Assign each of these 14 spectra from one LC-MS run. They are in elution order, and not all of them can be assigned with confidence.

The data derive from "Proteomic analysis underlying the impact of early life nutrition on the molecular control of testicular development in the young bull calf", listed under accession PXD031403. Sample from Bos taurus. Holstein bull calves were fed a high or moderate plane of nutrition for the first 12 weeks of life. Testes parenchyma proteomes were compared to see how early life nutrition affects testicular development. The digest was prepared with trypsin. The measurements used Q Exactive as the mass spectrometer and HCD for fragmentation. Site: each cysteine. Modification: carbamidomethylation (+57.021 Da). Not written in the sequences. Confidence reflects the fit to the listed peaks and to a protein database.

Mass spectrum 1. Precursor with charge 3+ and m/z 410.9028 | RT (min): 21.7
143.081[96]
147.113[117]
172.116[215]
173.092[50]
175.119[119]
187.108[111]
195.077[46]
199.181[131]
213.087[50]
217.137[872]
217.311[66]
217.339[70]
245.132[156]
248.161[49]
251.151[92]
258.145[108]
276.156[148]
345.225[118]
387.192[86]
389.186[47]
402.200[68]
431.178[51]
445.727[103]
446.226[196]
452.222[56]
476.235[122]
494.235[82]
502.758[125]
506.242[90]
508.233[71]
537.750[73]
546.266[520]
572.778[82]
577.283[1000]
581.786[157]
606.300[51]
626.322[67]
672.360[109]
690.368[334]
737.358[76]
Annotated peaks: y1 147.113, y2 248.161, y6 626.322, y8^2 446.226, y7-17 737.358, a2 199.181
Possible identities:
  LLIHQGPSHTK | fairly confident
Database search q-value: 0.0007
Protein's organism: Bos taurus

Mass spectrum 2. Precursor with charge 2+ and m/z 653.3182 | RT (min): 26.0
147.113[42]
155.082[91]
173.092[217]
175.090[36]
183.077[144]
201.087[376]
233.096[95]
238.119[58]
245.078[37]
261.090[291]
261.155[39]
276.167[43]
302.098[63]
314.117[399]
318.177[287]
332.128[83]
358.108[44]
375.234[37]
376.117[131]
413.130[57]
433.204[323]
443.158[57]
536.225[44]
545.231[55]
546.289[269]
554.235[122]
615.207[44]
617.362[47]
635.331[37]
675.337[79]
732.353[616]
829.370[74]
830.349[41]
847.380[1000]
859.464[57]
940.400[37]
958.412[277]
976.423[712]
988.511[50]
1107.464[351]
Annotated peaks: y2 276.167, y3 375.234, y5 617.362, y7 859.464, y8 988.511
Possible identities:
  TSEENQELVTR | fairly confident
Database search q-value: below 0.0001
Protein's organism: Bos taurus
Likely co-fragmented peptide: EAMEDGEIDGNK, 2+, precursor 654.27. Ions: y1 147.113, b2 201.087, y2 261.155, y3 318.177, b3 332.128, y4 433.204, y5 546.289, y7 732.353, y8 847.380, y9 976.423, y10 1107.464

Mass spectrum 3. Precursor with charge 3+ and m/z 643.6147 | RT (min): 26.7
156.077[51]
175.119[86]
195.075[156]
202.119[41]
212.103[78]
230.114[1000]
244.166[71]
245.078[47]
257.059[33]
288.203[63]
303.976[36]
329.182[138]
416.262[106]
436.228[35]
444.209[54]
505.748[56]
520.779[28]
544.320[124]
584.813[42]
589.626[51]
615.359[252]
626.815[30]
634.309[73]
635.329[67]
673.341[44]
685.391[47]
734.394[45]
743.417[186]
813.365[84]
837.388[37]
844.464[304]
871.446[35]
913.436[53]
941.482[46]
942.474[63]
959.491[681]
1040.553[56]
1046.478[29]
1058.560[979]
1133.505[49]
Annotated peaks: y2 244.166, y8 813.365
Possible identities:
  LSEDEEAENVGGASCHPK | tentative
Likely co-fragmented peptide: TQVDTQAQQLR, 2+, precursor 644.34. Ions: y1 175.119, b2 230.114, y2 288.203, b3 329.182, y3 416.262, b4 444.209, y4 544.320, y5 615.359, y6 743.417, y7 844.464, y8 959.491, y9 1058.560

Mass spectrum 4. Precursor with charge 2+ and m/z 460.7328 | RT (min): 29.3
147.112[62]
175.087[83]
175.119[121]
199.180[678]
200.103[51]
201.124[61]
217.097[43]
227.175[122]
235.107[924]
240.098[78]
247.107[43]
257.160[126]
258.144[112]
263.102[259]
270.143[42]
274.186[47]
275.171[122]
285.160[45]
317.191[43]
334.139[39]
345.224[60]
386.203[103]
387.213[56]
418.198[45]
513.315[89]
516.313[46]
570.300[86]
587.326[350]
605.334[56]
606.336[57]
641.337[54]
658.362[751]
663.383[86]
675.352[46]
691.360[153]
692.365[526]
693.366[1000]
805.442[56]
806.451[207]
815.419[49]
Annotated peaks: y1 175.119, y2 274.186, y3 345.224, y5 587.326, y6 658.362, b2 263.102, b3 334.139, y2-17 257.160, y5-17 570.300, y6-17 641.337, a2 235.107, int(AQ) 200.103
Possible identities:
  DFAQNAVR | confident
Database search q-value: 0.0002
Protein's organism: Bos taurus

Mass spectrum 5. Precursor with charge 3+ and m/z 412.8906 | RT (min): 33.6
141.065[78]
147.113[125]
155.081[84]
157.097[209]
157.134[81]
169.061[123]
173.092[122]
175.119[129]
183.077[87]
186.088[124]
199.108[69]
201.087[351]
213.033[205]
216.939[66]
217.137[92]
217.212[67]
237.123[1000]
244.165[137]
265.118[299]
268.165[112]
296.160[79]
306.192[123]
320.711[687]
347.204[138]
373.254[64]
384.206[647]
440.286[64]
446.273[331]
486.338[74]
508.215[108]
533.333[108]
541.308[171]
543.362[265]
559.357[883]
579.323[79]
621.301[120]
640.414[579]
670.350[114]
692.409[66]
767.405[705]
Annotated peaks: y1 147.113, y5 541.308, y6 670.350, y7 767.405, y7^2 384.206, b2 157.097, int(PEGSH) 508.215, int(PEGSHI) 621.301
Possible identities:
  GVEAIPEGSHIK | fairly confident
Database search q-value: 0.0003
Protein's organism: Bos taurus

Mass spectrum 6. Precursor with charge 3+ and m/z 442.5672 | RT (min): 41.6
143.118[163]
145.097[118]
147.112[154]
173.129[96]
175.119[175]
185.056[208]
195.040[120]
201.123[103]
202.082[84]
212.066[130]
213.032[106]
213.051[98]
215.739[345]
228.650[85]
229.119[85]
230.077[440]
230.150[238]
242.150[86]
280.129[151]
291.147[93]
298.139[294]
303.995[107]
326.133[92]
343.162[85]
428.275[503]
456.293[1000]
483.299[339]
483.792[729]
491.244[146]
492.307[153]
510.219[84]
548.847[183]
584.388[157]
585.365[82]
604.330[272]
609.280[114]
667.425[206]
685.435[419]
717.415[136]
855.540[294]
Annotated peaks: y1 147.112, y4 491.244, y5 604.330, y6 717.415, b5 510.219, b6 609.280, y2-18 230.150
Possible identities:
  SPGHMVILDQTK | fairly confident
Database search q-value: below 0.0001
Protein's organism: Bos taurus

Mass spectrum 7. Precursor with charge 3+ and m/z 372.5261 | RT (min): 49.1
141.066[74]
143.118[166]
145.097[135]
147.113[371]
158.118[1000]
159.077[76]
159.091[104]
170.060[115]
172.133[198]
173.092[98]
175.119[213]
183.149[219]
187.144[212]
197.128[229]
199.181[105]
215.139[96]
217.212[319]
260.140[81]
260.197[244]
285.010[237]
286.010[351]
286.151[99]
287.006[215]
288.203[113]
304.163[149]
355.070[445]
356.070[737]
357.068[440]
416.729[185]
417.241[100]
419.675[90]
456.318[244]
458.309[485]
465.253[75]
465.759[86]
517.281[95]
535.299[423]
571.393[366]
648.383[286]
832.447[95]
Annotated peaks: y1 175.119, y2 288.203, y6 832.447, y6^2 416.729, y7^2 465.253, y4-17^2 286.151, a2 159.077, y7^2+i 465.759
Possible identities:
  GEPPFYHLR | fairly confident
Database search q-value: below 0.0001
Protein's organism: Bos taurus

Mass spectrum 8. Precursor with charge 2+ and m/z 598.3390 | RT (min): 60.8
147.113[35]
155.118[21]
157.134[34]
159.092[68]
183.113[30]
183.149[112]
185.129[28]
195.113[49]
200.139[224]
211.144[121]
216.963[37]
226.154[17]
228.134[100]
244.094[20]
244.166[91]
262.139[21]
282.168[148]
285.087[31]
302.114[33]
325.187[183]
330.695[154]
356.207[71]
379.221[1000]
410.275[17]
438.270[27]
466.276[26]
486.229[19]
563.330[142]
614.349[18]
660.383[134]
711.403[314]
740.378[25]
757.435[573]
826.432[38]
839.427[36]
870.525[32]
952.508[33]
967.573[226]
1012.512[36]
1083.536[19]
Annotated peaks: y1 147.113, b5 486.229
Possible identities:
  SPSVDHLLSIK | tentative
Likely co-fragmented peptide: NLPLPPPPPPR, 2+, precursor 597.85. Ions: b2 228.134, b3 325.187, b4 438.270, y4 466.276, y5 563.330, y6 660.383, y7 757.435, y8 870.525, y9 967.573

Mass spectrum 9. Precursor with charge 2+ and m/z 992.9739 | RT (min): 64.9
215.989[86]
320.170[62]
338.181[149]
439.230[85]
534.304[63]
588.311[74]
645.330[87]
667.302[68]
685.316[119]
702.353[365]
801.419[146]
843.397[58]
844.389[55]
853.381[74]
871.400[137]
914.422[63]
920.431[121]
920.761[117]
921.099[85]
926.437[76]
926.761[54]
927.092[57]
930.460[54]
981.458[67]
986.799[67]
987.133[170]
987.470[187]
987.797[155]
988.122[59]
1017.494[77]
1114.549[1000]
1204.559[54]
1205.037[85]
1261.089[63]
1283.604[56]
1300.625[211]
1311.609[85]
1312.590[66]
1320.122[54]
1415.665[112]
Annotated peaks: y5 588.311, y6 645.330, y7 702.353, y8 801.419, y9 930.460, y10 1017.494, y11 1114.549, y12 1300.625, y13 1415.665, b7 685.316, b8 871.400, b12 1283.604, b7-18 667.302, b8-18 853.381, a8 843.397
Possible identities:
  LGVGDQDWPSEVGGPSQTR | confident
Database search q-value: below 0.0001
Protein's organism: Bos taurus

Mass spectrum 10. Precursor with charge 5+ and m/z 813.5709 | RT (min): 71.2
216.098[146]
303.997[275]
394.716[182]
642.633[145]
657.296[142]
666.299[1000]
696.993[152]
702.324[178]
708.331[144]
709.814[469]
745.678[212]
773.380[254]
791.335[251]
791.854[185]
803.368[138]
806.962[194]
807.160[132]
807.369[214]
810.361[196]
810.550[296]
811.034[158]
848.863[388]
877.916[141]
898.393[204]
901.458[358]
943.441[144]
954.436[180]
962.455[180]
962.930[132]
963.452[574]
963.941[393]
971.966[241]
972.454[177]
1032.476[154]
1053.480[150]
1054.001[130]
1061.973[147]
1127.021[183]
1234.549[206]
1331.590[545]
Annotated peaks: y7 773.380, y9 1032.476, y11 1234.549, y12 1331.590, y12^2 666.299, y13^2 709.814, y14^2 791.335, y15^2 848.863, y16^2 898.393, y17^2 962.930, y19^2 1061.973, y12-18^2 657.296
Possible identities:
  [Gln->pyro-Glu]-QSPDHPTVGAGM[Oxidation]LHITENGPTEVDYSPSDMQDSSLSHK | fairly confident
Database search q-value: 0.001
Protein's organism: Bos taurus

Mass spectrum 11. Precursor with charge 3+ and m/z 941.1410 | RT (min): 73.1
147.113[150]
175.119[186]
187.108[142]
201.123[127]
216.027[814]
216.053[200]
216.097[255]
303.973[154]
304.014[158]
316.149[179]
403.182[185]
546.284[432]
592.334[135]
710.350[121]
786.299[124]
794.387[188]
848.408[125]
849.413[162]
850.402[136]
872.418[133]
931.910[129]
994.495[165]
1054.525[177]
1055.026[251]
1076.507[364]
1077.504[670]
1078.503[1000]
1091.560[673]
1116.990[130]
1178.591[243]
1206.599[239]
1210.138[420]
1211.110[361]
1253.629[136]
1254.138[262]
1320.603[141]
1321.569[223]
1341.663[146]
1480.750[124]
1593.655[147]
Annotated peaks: y1 147.113, y6 592.334, y8 794.387, y10 994.495, y11 1091.560, y11^2 546.284, y12 1178.591, y13 1341.663, y20^2 1054.525, y23^2 1210.138, y24^2 1253.629, b3 316.149, b4 403.182, b14 1480.750, y20^2+i 1055.026, y24^2+i 1254.138
Possible identities:
  SDISPLTPRESSPLYSPSLSDSTSAVK | fairly confident
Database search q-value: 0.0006
Protein's organism: Bos taurus

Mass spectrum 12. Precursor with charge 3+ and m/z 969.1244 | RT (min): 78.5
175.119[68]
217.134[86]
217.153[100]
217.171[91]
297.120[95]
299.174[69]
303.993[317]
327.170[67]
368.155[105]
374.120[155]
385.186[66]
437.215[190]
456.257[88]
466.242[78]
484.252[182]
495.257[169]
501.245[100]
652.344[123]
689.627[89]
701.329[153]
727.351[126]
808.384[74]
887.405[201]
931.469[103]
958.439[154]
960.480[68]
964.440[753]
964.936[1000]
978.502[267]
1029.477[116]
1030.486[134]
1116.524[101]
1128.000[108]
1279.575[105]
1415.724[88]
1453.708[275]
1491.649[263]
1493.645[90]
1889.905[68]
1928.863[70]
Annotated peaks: y1 175.119, y3 501.245, y5 701.329, y6 887.405, y7 958.439, y8 1029.477, y9 1116.524, y10 1279.575, y12 1491.649, y17^2 964.440, b4 385.186, b5 484.252, b7 652.344, b11 978.502, b3-17 297.120, b4-17 368.155, b5-18 466.242, b11-18 960.480, a5 456.257, int(QAV) 299.174, int(PPGGQ) 437.215, int(PAPTGA) 495.257, y17^2+i 964.936, y8+i 1030.486
Possible identities:
  QGQAVPAPTGAPPGGQPDYSAAWAEYYR | fairly confident
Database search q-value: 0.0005
Protein's organism: Bos taurus

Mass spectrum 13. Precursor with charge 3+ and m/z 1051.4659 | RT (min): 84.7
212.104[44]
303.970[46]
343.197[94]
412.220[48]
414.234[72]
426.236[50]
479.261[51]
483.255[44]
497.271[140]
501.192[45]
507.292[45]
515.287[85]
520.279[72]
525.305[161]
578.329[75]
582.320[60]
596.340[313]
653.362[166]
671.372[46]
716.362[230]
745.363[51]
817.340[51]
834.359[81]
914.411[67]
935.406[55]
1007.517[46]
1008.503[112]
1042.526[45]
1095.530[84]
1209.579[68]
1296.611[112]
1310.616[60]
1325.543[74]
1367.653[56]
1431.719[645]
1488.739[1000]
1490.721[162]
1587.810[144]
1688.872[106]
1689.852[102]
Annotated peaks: y4 520.279, y9 1008.503, y10 1095.530, y11 1209.579, y12 1296.611, y13 1367.653, y17^2 914.411, b8 834.359, b9 935.406, b13 1325.543, b5-18 501.192, b8-17 817.340
Possible identities:
  QSSTDPFATSSTDPFSEASNSSNTSVEMLK | fairly confident
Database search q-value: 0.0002
Protein's organism: Bos taurus

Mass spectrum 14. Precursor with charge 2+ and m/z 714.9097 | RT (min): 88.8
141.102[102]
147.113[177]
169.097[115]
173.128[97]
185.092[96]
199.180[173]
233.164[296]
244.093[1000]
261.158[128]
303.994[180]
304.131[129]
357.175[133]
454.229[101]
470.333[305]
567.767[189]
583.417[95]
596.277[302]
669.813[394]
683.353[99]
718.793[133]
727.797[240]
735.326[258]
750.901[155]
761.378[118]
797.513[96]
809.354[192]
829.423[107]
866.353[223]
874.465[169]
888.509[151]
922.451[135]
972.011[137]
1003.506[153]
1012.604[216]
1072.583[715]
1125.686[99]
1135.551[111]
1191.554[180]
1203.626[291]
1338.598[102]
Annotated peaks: y1 147.113, y4 470.333, y5 583.417, y7 797.513, y9 1012.604, y10 1125.686, b3 304.131
Possible identities:
  VGM[Oxidation]LSQVDIPILK | fairly confident
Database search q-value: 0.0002
Protein's organism: Bos taurus
Likely co-fragmented peptide: LLSLELQEELSR, 2+, precursor 715.40. Ions: y6 761.378, y7 874.465, y8 1003.506, y10 1203.626